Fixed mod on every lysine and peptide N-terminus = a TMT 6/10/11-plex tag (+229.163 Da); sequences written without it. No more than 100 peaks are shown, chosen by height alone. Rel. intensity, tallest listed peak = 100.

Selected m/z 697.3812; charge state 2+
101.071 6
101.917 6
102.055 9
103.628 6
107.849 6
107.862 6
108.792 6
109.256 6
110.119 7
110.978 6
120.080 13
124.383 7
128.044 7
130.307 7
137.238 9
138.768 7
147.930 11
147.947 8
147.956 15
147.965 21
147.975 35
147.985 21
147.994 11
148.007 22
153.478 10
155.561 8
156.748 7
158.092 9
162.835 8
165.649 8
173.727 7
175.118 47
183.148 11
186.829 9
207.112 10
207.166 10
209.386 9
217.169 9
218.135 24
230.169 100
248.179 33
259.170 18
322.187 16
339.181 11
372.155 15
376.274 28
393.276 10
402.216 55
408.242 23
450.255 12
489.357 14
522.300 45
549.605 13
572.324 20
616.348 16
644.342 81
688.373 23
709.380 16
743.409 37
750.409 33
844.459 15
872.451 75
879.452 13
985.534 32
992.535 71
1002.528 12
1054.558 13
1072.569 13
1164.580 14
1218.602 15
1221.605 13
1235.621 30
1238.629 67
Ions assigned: 175.118 y1 +R, 322.187 y2 +F, 522.300 y4 +LS, 750.409 y6 +VE, 879.452 y7 +E, 992.535 y8 +L, 402.216 b2 +GD, 644.342 b4 +LE, 743.409 b5 +V, 872.451 b6 +E, 985.534 b7 +L, 1072.569 b8 +S, 158.092 y1-17, 1054.558 b8-18, 616.348 a4, 844.459 a6, 688.373 precursor-18(2+), 102.055 immonium E, 120.080 immonium F, 230.169 intact tag
Best match: GDLEVELSFR [99%]
PTMs: only the fixed ones
Molecular formula: C59[13C]4H101N14[15N]O20
Explained intensity: 50%
Backbone bonds with an ion: 8 of 9
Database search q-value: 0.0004
Measured neutral mass: 1392.748 Da
Order not shown by the fragments: G1-D2

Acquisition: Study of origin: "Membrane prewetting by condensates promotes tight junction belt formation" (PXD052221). The sample material stems from Canis lupus familiaris. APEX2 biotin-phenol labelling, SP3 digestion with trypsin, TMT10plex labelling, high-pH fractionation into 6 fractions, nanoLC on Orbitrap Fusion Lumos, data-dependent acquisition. Conditions of this sample: strain: MDCK-II. Protease used: trypsin. Source instrument: Orbitrap Fusion Lumos.